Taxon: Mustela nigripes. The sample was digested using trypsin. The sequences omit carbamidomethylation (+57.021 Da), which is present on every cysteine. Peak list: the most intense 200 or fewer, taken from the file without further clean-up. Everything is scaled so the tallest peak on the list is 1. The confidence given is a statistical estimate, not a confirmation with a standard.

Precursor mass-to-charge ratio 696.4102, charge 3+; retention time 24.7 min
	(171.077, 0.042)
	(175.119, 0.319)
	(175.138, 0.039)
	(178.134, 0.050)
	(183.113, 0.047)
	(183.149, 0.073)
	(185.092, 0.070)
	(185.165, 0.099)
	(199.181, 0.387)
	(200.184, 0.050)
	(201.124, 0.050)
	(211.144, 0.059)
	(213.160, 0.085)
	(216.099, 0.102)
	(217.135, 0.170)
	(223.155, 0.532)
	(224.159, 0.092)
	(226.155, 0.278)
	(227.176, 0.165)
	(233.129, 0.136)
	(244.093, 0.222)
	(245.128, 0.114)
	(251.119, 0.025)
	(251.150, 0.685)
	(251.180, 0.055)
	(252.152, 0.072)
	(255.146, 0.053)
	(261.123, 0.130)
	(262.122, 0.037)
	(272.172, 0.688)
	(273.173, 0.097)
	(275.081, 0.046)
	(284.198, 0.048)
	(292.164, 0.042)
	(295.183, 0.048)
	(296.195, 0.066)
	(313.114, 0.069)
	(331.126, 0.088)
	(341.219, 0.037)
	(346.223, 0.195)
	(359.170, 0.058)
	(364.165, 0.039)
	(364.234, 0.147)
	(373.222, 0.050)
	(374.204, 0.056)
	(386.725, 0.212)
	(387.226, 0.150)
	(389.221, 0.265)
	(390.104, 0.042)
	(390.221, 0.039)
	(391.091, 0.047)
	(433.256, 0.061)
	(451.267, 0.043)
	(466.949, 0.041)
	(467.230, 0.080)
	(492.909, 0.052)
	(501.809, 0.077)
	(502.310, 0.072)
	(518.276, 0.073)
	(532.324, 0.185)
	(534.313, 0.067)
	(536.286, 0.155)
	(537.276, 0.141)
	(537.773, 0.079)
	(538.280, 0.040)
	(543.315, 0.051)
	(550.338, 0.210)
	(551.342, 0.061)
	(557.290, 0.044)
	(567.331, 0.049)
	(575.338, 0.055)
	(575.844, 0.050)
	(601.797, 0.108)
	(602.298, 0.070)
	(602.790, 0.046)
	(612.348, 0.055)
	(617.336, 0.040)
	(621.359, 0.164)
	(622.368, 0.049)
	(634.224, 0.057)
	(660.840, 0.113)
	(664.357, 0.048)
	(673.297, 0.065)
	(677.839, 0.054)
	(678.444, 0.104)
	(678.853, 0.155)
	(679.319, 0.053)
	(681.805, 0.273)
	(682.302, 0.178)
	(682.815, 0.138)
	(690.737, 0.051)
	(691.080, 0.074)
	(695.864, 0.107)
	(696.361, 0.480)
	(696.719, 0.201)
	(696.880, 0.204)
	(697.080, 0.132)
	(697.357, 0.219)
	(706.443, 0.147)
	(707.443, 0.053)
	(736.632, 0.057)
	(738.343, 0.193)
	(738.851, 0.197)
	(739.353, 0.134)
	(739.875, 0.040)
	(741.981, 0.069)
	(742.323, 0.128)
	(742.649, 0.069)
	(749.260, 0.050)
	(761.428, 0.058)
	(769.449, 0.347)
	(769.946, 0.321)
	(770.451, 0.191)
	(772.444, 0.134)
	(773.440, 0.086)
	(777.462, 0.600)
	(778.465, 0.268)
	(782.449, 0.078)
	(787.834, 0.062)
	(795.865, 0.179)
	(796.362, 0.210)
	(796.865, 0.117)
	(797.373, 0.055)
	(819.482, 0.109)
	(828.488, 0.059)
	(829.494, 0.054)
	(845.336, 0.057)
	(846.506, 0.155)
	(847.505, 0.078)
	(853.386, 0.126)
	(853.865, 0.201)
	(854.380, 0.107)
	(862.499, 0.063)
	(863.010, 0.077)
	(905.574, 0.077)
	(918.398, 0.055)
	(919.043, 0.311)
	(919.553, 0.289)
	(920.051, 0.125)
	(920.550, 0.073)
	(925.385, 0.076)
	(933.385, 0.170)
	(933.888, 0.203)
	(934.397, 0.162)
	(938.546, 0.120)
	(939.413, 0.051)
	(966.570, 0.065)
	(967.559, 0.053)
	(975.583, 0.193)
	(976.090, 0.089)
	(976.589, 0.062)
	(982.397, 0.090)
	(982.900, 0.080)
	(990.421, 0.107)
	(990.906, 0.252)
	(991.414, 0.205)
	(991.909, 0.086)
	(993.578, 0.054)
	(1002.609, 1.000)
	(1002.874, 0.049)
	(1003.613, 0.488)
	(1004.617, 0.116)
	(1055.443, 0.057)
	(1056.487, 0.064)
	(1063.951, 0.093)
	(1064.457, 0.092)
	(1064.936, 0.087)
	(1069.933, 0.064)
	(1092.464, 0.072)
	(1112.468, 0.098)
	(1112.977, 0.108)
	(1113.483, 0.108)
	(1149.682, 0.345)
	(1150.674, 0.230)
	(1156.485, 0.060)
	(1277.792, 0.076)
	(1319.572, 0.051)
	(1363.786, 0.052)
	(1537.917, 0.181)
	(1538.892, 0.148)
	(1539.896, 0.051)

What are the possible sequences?
HLISVPYKFPKPLYTKR - secure

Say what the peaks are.
- y8, 1002.609
- b2, 251.150
- y6, 777.462
- a2, 223.155
- y8+i, 1003.613
- y12(2+), 769.449
- y9, 1149.682
- y12(2+)+i, 769.946
- y1, 175.119
- y15(2+), 919.043
- y6+i, 778.465
- int. PYK, 389.221
- b5, 550.338
- b3-H2O, 346.223
- y16(2+), 975.583
- y12(2+)+2i, 770.451
- b5-H2O, 532.324
- b4-H2O(2+), 217.135
- int. PYKF, 536.286
- b3, 364.234
- b8, 938.546
- y8+2i, 1004.617
- a2+i, 224.159
- y16(2+)+i, 976.090
- y8(2+), 501.809
- b2+i, 252.152
- y8(2+)+i, 502.310
- y16-H2O(2+), 966.570
- y14(2+), 862.499
- y16(2+)+2i, 976.589
- b4-H2O, 433.256
- b5+i, 551.342
- y9(2+), 575.338
- precursor-NH3(3+), 690.737
- b9(2+), 543.315
- int. KFP, 373.222
- y9(2+)+i, 575.844
- y4, 567.331
- b4, 451.267
- int. PYK+i, 390.221